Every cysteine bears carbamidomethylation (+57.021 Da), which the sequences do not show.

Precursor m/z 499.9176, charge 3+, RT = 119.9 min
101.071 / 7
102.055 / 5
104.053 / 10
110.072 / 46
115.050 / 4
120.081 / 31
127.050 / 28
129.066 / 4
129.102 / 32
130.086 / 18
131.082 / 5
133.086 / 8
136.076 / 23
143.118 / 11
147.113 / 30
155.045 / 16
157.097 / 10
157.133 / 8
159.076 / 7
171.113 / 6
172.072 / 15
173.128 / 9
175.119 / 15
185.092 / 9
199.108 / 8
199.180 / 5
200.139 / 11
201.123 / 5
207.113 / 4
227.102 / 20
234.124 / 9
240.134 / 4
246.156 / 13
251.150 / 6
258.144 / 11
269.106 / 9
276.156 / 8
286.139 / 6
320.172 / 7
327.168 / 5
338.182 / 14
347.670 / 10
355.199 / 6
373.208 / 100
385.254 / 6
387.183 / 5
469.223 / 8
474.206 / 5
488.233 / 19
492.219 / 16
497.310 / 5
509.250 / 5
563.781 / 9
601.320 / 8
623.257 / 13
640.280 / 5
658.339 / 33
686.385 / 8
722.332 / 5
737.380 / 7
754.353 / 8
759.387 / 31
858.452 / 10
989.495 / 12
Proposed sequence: GNSIHMVTGLDPEK
Certainty: 0.99
Chemical formula: C63H104N18O22S | Error: +1.1 ppm | Intensity explained: 70% | Protein: Leucine-rich repeat-containing protein 23 (LRRC23, Q53EV4) | Residues: 164-177 | Organism: Homo sapiens | Observed mass: 1496.731 Da | Residues whose order the peaks leave open: G1-N2, S3-I4
Fragment assignments: 373.208 = y3, 110.072 = H immonium, 658.339 = y6, 129.102 = y1-H2O, 759.387 = y7, 147.113 = y1, 227.102 = int. PE, 488.233 = y4, 130.086 = y1-NH3, 492.219 = b5-NH3, 155.045 = b2-NH3, 172.072 = b2, 338.182 = int. SIH, 623.257 = b6-NH3, 989.495 = y9, 258.144 = y2-H2O, 143.118 = int. GL-CO, 104.053 = M immonium, 858.452 = y8, 563.781 = y10^2, 269.106 = int. HM, 173.128 = int. SI-CO, 469.223 = int. SIHM, 199.108 = int. PE-CO, 276.156 = y2, 601.320 = y5, 320.172 = int. SIH-H2O, 159.076 = int. TG, 286.139 = int. GLD, 251.150 = int. IH, 171.113 = int. GL, 355.199 = y3-H2O, 201.123 = int. SI, 102.055 = E immonium, 722.332 = b7-NH3, 131.082 = int. TG-CO, 640.280 = b6, 509.250 = b5

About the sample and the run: The sample comes from Homo sapiens. The sample: material: ejaculated spermatozoa. The digesting enzyme was trypsin. Peptide fragmentation: HCD.